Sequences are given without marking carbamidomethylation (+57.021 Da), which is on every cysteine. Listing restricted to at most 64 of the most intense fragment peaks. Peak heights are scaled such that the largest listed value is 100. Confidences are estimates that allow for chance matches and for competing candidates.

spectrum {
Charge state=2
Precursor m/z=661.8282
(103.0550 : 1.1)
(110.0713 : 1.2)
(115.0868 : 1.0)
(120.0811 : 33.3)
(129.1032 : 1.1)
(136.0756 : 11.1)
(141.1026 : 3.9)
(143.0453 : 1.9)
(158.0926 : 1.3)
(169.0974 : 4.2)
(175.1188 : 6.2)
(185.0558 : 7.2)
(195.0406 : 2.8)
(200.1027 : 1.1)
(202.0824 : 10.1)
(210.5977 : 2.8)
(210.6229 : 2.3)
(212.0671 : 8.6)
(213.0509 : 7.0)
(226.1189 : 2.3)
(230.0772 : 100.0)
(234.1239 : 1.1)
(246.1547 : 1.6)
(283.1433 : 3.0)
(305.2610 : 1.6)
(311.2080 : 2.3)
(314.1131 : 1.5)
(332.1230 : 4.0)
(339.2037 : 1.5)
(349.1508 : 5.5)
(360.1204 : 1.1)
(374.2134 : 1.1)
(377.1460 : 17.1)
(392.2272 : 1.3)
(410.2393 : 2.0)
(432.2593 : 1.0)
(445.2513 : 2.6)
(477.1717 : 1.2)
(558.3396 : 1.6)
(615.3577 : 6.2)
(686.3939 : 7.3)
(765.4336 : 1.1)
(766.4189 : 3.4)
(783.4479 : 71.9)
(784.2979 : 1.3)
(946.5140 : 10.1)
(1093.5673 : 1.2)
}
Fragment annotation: 230.08 (b2) | 783.45 (y8) | 120.08 (imm. F) | 377.15 (b3) | 136.08 (imm. Y) | 202.08 (a2) | 946.51 (y9) | 212.07 (b2-18) | 686.39 (y7) | 213.05 (b2-17) | 175.12 (y1) | 615.36 (y6) | 349.15 (a3) | 169.10 (int(PA)) | 141.10 (int(PA-28)) | 766.42 (y8-17) | 445.25 (y4) | 226.12 (int(PAG)) | 410.24 (int(PAGLA)) | 558.34 (y5) | 246.15 (y2) | 339.20 (int(PAGL)) | 392.23 (y8(2+)) | 158.09 (y1-17) | 200.10 (int(AQ)) | 374.21 (y3) | 360.12 (b3-17)
Ranked matches:
#1 DNFYPAGLAQAR	very high, 99%
Modified residues: none; Chemical formula: C59H87N17O18; Theoretical neutral mass: 1321.6415 Da; Mass error: +0.3 ppm; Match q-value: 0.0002; Protein match: DUF72 domain-containing protein (H16_A0058, Q0KFL1); Taxon: Cupriavidus necator; Observed mass: 1321.642 Da

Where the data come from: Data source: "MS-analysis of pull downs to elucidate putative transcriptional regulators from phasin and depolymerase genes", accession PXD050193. Taxon: Cupriavidus necator H16. Conditions of this sample: strain: Re2058/pCB113 (derived from H16); material: promoter pull-down eluate from crude protein extract; medium: mineral salts medium with canola oil and urea; treatment: promoter DNA pull-down. Digest: trypsin. Instrument for these spectra: Q Exactive HF. Charge deconvolution was applied to those fragments whose charge was readable.